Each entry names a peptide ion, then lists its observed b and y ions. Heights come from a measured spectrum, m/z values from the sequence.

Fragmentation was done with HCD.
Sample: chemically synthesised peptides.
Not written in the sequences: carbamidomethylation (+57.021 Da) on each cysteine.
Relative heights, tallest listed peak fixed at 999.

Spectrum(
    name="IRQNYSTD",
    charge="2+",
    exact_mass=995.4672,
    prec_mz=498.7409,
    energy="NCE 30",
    ions=[(134.045, 300, "y1"), (235.092, 899, "y2"), (256.651, 40, "b4++"), (270.192, 90, "b2"), (322.124, 100, "y3"), (338.182, 80, "b5++"), (381.698, 120, "b6++"), (398.251, 60, "b3"), (432.222, 50, "b7++"), (512.294, 609, "b4"), (675.357, 999, "b5"), (762.389, 819, "b6"), (863.437, 150, "b7"), (883.390, 50, "y7")]
)

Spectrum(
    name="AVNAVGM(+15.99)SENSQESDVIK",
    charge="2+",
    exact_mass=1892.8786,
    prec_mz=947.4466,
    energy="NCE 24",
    ions=[(147.113, 90, "y1"), (171.113, 30, "b2"), (260.197, 100, "y2"), (285.156, 240, "b3"), (356.193, 729, "b4"), (359.265, 40, "y3"), (455.261, 330, "b5"), (474.292, 50, "y4"), (512.283, 60, "b6"), (561.324, 110, "y5"), (659.318, 90, "b7"), (690.367, 80, "y6"), (720.320, 40, "y13++"), (746.350, 30, "b8"), (769.854, 120, "y14++"), (805.372, 120, "y15++"), (818.425, 50, "y7"), (862.394, 310, "y16++"), (875.393, 40, "b9"), (905.457, 110, "y8"), (911.928, 10, "y17++"), (989.436, 30, "b10"), (1019.500, 150, "y9"), (1076.468, 30, "b11"), (1148.543, 120, "y10"), (1204.526, 20, "b12"), (1235.575, 280, "y11"), (1333.569, 30, "b13"), (1382.610, 150, "y12"), (1420.601, 10, "b14"), (1439.632, 999, "y13"), (1535.628, 20, "b15"), (1538.700, 180, "y14"), (1609.737, 50, "y15"), (1634.696, 40, "b16"), (1747.780, 20, "b17")]
)

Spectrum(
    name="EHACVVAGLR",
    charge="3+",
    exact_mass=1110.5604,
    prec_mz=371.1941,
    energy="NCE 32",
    ions=[(175.119, 350, "y1"), (249.592, 20, "b4++"), (267.109, 210, "b2"), (288.203, 40, "y2"), (338.146, 220, "b3"), (345.224, 320, "y3"), (416.262, 999, "y4"), (498.177, 320, "b4"), (515.330, 180, "y5"), (597.245, 180, "b5"), (696.313, 10, "b6")]
)

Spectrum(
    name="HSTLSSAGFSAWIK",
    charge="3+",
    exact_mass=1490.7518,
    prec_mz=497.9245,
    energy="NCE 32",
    ions=[(147.113, 210, "y1"), (225.098, 210, "b2"), (260.197, 230, "y2"), (326.146, 200, "b3"), (342.669, 10, "b7++"), (371.180, 50, "b8++"), (376.211, 90, "y6++"), (439.230, 270, "b4"), (446.276, 240, "y3"), (517.313, 290, "y4"), (526.262, 140, "b5"), (527.272, 20, "y10++"), (604.345, 999, "y5"), (613.294, 310, "b6"), (634.338, 20, "y12++"), (684.331, 60, "b7"), (741.353, 320, "b8"), (751.414, 300, "y6"), (808.435, 909, "y7"), (879.472, 120, "y8"), (888.421, 20, "b9"), (966.504, 40, "y9"), (1046.490, 20, "b11")]
)

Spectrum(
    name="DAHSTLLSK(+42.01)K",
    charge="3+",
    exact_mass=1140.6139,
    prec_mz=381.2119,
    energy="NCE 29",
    ions=[(147.113, 310, "y1"), (187.071, 10, "b2"), (259.171, 60, "y4++"), (317.218, 260, "y2"), (324.130, 220, "b3"), (404.250, 999, "y3"), (411.162, 90, "b4"), (512.210, 260, "b5"), (517.334, 529, "y4"), (625.294, 150, "b6")]
)

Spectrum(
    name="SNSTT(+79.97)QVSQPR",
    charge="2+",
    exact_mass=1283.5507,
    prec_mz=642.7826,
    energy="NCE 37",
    ions=[(175.119, 200, "y1"), (202.082, 529, "b2"), (272.172, 849, "y2"), (289.114, 210, "b3"), (400.230, 190, "y3"), (487.262, 999, "y4"), (586.331, 849, "y5"), (714.389, 599, "y6")]
)

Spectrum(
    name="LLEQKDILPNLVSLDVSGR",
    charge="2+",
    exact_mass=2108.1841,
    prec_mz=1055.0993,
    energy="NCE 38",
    ions=[(175.119, 50, "y1"), (227.175, 230, "b2"), (232.140, 20, "y2"), (319.172, 60, "y3"), (356.218, 100, "b3"), (418.241, 350, "y4"), (484.277, 40, "b4"), (533.268, 70, "y5"), (612.372, 30, "b5"), (646.352, 40, "y6"), (727.398, 210, "b6"), (733.384, 130, "y7"), (813.465, 20, "y15++"), (832.452, 80, "y8"), (840.483, 90, "b7"), (945.536, 50, "y9"), (953.567, 30, "b8"), (1059.579, 50, "y10"), (1156.632, 999, "y11"), (1269.716, 300, "y12"), (1382.800, 140, "y13"), (1497.827, 160, "y14"), (1625.922, 30, "y15")]
)

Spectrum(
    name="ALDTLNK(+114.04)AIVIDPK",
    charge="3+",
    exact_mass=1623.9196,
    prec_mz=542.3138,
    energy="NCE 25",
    ions=[(147.113, 40, "y1"), (185.128, 340, "b2"), (244.166, 999, "y2"), (286.176, 40, "y5++"), (300.155, 80, "b3"), (342.718, 30, "y6++"), (359.193, 150, "y3"), (401.203, 90, "b4"), (435.738, 70, "b7++"), (471.256, 100, "b8++"), (472.277, 210, "y4"), (499.306, 40, "y8++"), (514.287, 80, "b5"), (527.798, 80, "b9++"), (556.327, 130, "y9++"), (571.345, 649, "y5"), (577.332, 40, "b10++"), (612.869, 90, "y10++"), (628.330, 70, "b6"), (663.393, 130, "y11++"), (684.429, 450, "y6"), (720.906, 789, "y12++"), (755.466, 230, "y7"), (777.448, 90, "y13++"), (870.468, 140, "b7"), (941.505, 290, "b8"), (997.604, 30, "y8"), (1054.589, 130, "b9"), (1111.647, 40, "y9"), (1153.658, 30, "b10")]
)

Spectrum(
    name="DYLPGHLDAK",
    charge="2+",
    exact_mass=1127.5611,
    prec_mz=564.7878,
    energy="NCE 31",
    ions=[(147.113, 30, "y1"), (218.150, 190, "y2"), (279.098, 839, "b2"), (333.177, 30, "y3"), (369.201, 340, "y7++"), (392.182, 50, "b3"), (425.743, 100, "y8++"), (446.261, 50, "y4"), (583.320, 50, "y5"), (640.341, 80, "y6"), (737.394, 999, "y7"), (850.478, 70, "y8"), (911.426, 20, "b8")]
)

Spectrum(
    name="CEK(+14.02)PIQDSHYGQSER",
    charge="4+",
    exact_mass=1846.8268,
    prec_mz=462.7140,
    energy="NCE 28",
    ions=[(175.119, 170, "y1"), (216.599, 20, "b3++"), (265.126, 50, "b4++"), (290.081, 70, "b2"), (304.162, 60, "y2"), (321.668, 20, "b5++"), (370.172, 100, "y6++"), (370.506, 50, "b9+++"), (385.697, 70, "b6++"), (391.194, 240, "y3"), (432.191, 140, "b3"), (438.702, 260, "y7++"), (443.210, 30, "b7++"), (443.868, 20, "b11+++"), (482.218, 350, "y8++"), (486.726, 20, "b8++"), (519.252, 180, "y4"), (520.258, 310, "y13+++"), (529.244, 150, "b4"), (539.731, 589, "y9++"), (555.256, 130, "b9++"), (563.273, 280, "y14+++"), (576.274, 999, "y5"), (603.760, 290, "y10++"), (642.328, 270, "b5"), (660.302, 70, "y11++"), (665.298, 30, "b11++"), (708.829, 190, "y12++"), (739.337, 759, "y6"), (876.396, 60, "y7"), (963.428, 60, "y8"), (972.445, 100, "b8"), (1078.455, 20, "y9")]
)

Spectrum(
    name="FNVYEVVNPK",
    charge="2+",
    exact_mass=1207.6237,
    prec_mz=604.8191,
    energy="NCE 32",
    ions=[(147.113, 60, "y1"), (244.166, 290, "y2"), (262.119, 999, "b2"), (358.208, 260, "y3"), (361.187, 170, "b3"), (457.277, 90, "y4"), (556.345, 200, "y5"), (685.388, 410, "y6"), (848.451, 739, "y7"), (947.520, 320, "y8"), (1061.563, 80, "y9")]
)

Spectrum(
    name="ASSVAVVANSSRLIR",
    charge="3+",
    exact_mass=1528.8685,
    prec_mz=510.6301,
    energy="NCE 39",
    ions=[(159.076, 120, "b2"), (175.119, 450, "y1"), (246.108, 30, "b3"), (288.203, 40, "y2"), (322.714, 20, "y5++"), (345.177, 50, "b4"), (366.230, 40, "y6++"), (401.287, 50, "y3"), (423.251, 70, "y7++"), (458.770, 220, "y8++"), (508.304, 490, "y9++"), (557.838, 509, "y10++"), (593.357, 999, "y11++"), (642.891, 140, "y12++"), (686.407, 180, "y13++"), (729.923, 50, "y14++"), (731.452, 20, "y6"), (845.495, 30, "y7"), (916.532, 50, "y8"), (1015.601, 30, "y9")]
)

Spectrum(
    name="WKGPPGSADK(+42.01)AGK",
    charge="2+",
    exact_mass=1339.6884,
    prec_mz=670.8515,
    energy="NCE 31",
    ions=[(147.113, 100, "y1"), (204.134, 30, "y2"), (315.182, 190, "b2"), (372.203, 70, "b3"), (445.277, 80, "y4"), (485.254, 410, "y10++"), (513.764, 20, "y11++"), (533.769, 20, "b10++"), (560.304, 20, "y5"), (577.812, 200, "y12++"), (718.373, 20, "y7"), (775.394, 60, "y8"), (872.447, 270, "y9"), (969.500, 849, "y10"), (1026.521, 999, "y11"), (1066.532, 30, "b10")]
)